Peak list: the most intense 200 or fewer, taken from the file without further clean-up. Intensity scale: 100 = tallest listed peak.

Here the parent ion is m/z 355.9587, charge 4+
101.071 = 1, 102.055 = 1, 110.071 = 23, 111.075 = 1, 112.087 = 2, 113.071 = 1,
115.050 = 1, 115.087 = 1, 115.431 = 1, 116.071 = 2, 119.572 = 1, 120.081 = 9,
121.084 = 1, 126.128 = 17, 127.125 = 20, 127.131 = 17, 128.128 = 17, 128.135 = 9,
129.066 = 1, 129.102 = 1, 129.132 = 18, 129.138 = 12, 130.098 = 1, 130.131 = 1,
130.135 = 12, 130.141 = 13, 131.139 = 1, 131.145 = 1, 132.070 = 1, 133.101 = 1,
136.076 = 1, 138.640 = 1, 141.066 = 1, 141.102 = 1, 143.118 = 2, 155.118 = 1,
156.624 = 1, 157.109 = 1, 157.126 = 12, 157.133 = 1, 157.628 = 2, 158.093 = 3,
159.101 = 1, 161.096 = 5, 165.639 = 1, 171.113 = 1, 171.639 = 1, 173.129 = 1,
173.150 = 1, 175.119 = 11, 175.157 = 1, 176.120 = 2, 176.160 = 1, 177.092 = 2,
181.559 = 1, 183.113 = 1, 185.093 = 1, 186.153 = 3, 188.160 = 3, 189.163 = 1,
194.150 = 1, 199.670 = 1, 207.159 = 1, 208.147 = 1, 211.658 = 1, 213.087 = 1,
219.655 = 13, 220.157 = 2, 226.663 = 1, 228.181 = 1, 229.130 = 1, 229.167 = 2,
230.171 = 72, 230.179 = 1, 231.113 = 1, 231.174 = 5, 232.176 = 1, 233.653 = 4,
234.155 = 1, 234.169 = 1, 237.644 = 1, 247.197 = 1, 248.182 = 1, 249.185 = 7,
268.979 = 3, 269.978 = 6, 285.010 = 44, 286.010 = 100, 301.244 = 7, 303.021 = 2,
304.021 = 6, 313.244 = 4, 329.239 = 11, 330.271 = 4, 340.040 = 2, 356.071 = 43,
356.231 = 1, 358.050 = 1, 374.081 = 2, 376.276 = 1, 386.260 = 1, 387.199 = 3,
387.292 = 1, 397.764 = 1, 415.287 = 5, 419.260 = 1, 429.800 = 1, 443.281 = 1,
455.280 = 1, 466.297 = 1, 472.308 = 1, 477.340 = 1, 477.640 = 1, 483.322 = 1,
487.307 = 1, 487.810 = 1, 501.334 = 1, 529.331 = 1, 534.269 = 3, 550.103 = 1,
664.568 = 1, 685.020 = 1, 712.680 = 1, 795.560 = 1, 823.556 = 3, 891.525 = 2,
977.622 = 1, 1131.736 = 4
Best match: [+229.1629]-VHK[+229.1629]FM[+15.9949]ER
Confidence: 95%
Modifications: a TMT 6/10/11-plex tag on the N-terminus, a TMT 6/10/11-plex tag on K3 and oxidation on M5; Elemental formula: C58[13C]8H107N15[15N]2O15S; Calculated monoisotopic mass: 1419.8062 Da; Precursor error: -0.4 ppm; Matched intensity: 48%; Backbone bonds with an ion: 4 of 6; From protein: Methylmalonyl-CoA mutase, mitochondrial (MMUT, P22033); Order not shown by the fragments: F4-E6
Peak annotations: 102.055 (imm(E)), 110.071 (imm(H)), 111.075 (imm(H) 13C), 112.087 (imm(R-NH3)), 120.081 (imm(F)), 121.084 (imm(F) 13C), 126.128 (reporter ion), 127.125 (reporter ion), 127.131 (reporter ion), 128.128 (reporter ion), 128.135 (reporter ion), 129.132 (reporter ion), 129.138 (reporter ion), 130.131 (reporter ion), 130.135 (reporter ion), 130.141 (reporter ion), 131.139 (reporter ion), 131.145 (reporter ion), 157.109 (y1-H2O), 158.093 (y1-NH3), 175.119 (y1), 230.171 (intact tag), 231.174 (intact tag 13C), 232.176 (intact tag 13C2), 233.653 (b2++), 234.155 (b2++ 13C), 301.244 (a1), 329.239 (b1), 387.199 (y3-CH4SO), 466.297 (b2), 534.269 (y4-CH4SO), 795.560 (a3), 823.556 (b3), 891.525 (y5-CH4SO)

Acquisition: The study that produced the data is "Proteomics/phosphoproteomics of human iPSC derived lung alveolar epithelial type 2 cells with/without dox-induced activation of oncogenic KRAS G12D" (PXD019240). Source species: Homo sapiens. Experimental condition: strain: iPSC line with NKX2-1 GFP and SFTPC tdTomato reporters; material: iPSC-derived alveolar epithelial type 2 cells; genotype: doxycycline-inducible KRAS G12D in AAVS1; extract: whole proteome; tmt mix: doxycycline vs vehicle. The digesting enzyme was trypsin. The instrument was Q Exactive HF-X. Multiply charged fragments may be listed at their singly charged m/z, since the data were charge-deconvoluted.